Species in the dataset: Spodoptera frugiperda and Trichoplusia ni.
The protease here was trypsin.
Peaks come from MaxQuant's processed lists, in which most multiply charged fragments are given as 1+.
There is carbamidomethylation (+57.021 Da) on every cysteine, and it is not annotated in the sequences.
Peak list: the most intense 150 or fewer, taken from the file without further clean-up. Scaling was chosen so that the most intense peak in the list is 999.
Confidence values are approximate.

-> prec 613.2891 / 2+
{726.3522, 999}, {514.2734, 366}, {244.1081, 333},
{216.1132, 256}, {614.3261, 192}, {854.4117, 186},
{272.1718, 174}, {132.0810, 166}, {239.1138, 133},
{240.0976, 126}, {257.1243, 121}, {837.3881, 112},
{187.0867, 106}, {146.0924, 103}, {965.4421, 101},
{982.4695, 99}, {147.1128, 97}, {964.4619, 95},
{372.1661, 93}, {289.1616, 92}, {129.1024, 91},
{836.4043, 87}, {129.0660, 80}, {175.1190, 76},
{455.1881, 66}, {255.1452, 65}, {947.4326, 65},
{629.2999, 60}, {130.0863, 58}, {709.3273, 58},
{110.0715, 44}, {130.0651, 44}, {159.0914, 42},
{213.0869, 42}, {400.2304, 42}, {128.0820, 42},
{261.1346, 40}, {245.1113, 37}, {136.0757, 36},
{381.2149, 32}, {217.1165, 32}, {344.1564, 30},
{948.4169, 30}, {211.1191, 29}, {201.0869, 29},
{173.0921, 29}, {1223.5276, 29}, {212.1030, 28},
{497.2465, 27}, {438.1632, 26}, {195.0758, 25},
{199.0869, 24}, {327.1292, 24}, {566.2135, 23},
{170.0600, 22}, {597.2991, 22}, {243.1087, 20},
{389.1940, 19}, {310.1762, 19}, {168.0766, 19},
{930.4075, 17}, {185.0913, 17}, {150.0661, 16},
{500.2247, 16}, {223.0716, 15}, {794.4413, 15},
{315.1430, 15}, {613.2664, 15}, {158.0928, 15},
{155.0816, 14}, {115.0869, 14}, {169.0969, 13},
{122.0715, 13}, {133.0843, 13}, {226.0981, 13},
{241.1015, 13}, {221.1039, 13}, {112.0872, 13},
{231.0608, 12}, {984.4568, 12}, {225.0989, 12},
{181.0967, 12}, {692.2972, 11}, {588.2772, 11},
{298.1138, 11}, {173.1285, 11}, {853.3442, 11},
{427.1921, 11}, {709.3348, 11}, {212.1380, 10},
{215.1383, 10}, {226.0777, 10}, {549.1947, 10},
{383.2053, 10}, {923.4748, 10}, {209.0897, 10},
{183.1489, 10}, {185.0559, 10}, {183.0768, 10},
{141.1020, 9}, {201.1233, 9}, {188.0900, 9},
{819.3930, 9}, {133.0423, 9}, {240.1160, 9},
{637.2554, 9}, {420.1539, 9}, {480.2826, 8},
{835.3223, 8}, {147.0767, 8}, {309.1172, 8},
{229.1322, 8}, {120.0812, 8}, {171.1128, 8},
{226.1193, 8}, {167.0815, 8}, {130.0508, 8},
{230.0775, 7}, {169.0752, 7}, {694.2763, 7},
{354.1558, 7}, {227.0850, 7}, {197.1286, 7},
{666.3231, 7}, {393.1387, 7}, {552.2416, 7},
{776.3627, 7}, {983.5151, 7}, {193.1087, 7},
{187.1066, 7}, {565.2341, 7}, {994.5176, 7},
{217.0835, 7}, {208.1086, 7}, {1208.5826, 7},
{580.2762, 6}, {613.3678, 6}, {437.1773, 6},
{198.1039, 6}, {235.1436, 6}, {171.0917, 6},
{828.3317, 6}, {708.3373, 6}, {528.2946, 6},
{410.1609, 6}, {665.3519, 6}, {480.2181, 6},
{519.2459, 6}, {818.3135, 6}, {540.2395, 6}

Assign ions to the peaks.
y6 at 726.3522, y4 at 514.2734, b2 at 244.1081, a2 at 216.1132, y7 at 854.4117, y2 at 272.1718, int(QQ) at 257.1243, y7-NH3 at 837.3881, y8-NH3 at 965.4421, y8 at 982.4695, y8-H2O at 964.4619, b3 at 372.1661, y7-H2O at 836.4043, y1 at 175.1190, int(QPDN) at 455.1881, y2-NH3 at 255.1452, y5 at 629.2999, y6-NH3 at 709.3273, immonium W at 159.0914, int(PD) at 213.0869, y3 at 400.2304, b2 M+1 at 245.1113, a2 M+1 at 217.1165, y4-NH3 at 497.2465, int(PDN) at 327.1292, int(NQ) at 243.1087, int(PD-CO) at 185.0913, b4 at 500.2247, int(WQ) at 315.1430, y1-NH3 at 158.0928, b2-H2O at 226.0981, immonium R-NH3 at 112.0872, y3-NH3 at 383.2053, int(QP) at 226.1193, int(DN) at 230.0775, b3-H2O at 354.1558, int(PDNQP) at 552.2416, y6-H2O at 708.3373

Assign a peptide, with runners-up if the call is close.
1) GWQQPDNQPR (high)